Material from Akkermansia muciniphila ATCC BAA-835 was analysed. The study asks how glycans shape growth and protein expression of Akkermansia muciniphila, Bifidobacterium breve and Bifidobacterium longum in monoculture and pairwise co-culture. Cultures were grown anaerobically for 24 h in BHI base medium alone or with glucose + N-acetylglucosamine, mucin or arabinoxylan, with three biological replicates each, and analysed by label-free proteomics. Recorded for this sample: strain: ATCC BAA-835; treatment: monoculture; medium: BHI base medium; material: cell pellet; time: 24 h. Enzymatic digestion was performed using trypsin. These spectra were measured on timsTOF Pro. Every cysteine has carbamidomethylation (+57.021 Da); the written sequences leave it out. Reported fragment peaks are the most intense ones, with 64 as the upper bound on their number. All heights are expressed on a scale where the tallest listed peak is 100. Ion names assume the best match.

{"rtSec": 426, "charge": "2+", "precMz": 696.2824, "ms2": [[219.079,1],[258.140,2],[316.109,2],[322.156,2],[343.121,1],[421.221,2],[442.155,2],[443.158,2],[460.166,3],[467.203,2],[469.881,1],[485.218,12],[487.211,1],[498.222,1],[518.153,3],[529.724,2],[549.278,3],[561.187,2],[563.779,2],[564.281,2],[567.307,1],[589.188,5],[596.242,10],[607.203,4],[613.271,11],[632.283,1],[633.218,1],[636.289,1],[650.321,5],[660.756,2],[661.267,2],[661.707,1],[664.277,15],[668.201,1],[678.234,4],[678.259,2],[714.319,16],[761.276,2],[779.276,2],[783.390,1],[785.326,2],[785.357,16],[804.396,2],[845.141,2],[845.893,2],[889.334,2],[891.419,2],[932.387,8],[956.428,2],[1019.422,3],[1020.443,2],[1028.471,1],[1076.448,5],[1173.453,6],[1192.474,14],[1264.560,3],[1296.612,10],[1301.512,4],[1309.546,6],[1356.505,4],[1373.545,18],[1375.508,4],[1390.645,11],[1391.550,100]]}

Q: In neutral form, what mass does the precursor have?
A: (m/z − 1.00728) × 2 = 1390.550 Da.

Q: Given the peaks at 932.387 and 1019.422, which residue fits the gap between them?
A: Gap: 87.035 | Match: serine (S) | Residue mass: 87.032

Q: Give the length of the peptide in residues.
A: 12 amino acid residues.

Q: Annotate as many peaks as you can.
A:
| m/z | ion |
|---|---|
| 322.156 | y(2) +M[Oxidation]R |
| 485.218 | y(3) +Y |
| 613.271 | y(4) +Q |
| 714.319 | y(5) +T |
| 785.357 | y(6) +A |
| 932.387 | y(7) +M[Oxidation] |
| 1019.422 | y(8) +S |
| 1076.448 | y(9) +G |
| 596.242 | y(10)(2+) +D |
| 660.756 | y(11)(2+) +E |
| 316.109 | b(3) +AED |
| 460.166 | b(5) +GS |
| 607.203 | b(6) +M[Oxidation] |
| 678.234 | b(7) +A |
| 779.276 | b(8) +T |
| 467.203 | y(3)-H2O |
| 549.278 | y(4)-CH4SO |
| 650.321 | y(5)-CH4SO |
| 529.724 | y(9)-H2O(2+) |
| 1173.453 | y(10)-H2O |
| 442.155 | b(5)-H2O |
| 589.188 | b(6)-H2O |
| 761.276 | b(8)-H2O |
| 889.334 | b(9)-H2O |
| 664.277 | p-CH4SO(2+) |
| 1391.550 | p |

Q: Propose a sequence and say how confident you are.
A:
#1 AEDGSM[Oxidation]ATQYM[Oxidation]R (0.99)

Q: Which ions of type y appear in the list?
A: y2, y3, y4, y5, y6, y7, y8, y9, y10 and y11.

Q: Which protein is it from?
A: Alpha-glucan phosphorylase (Amuc_0235, B2UMC9), residues 79 to 90.

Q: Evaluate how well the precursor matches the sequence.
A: Referenced to the computed m/z of 696.2819, the error is +0.7 ppm.

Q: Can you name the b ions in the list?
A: b3, b5, b6, b7 and b8.